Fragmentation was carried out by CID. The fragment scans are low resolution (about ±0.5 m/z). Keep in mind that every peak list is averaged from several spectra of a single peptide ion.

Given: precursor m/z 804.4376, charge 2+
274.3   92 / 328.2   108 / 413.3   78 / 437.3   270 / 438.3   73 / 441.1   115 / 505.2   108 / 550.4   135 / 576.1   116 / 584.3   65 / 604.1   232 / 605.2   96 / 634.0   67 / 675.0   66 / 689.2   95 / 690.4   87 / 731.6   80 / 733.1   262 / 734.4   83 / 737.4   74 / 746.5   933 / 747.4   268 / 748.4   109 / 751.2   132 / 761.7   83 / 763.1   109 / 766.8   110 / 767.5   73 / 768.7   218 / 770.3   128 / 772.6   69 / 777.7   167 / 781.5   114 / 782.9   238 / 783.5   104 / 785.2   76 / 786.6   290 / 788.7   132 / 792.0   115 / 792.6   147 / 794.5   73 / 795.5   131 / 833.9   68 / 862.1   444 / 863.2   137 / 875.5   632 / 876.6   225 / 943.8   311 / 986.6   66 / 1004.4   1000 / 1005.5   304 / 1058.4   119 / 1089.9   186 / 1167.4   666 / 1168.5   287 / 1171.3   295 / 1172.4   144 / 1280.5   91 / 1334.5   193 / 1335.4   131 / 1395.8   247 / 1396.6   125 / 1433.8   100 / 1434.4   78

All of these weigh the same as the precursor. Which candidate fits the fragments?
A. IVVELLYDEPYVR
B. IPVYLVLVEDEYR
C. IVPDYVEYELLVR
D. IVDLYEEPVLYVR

D

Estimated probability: 99%
Ions assigned:
328.2: b3
413.3: a4
437.3: y3
441.1: b4
550.4: y4
576.1: a5
584.3: y9++
604.1: b5
605.2: b5 iso1
733.1: b6
746.5: y6
747.4: y6 iso1
795.5: precursor-H2O++
862.1: b7
863.2: b7 iso1
875.5: y7
876.6: y7 iso1
986.6: y8-H2O
1004.4: y8
1005.5: y8 iso1
1058.4: b9
1167.4: y9
1168.5: y9 iso1
1171.3: b10
1172.4: b10 iso1
1280.5: y10
1334.5: b11
1335.4: b11 iso1
1395.8: y11
1433.8: b12